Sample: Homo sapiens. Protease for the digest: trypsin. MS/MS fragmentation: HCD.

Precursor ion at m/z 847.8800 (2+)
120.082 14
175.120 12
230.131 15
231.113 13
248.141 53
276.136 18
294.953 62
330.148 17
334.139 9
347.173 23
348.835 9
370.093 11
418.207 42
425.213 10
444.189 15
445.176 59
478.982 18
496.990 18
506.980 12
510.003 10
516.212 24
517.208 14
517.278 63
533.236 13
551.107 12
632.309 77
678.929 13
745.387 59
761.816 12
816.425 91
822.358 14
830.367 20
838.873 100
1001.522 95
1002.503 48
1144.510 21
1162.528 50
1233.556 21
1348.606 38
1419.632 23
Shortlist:
#1 QFADAC[Carbamidomethyl]GQ[Deamidated]ALDVNER | firm
Elemental formula: C69H107N21O27S; Calculated mass: 1693.7366 Da; Share of listed intensity explained: 71%; Bonds covered: 11 of 14; Organism: Homo sapiens
Annotated peaks:
175.120 y1
418.207 y3
517.278 y4
632.309 y5
745.387 y6
816.425 y7
1002.503 y9
1162.528 y10
1233.556 y11
1348.606 y12
1419.632 y13
276.136 b2
347.173 b3
533.236 b5
1144.510 y10-H2O
330.148 b3-NH3
444.189 b4-H2O
445.176 b4-NH3
516.212 b5-NH3
248.141 a2
838.873 p-H2O^2
120.082 imm(F)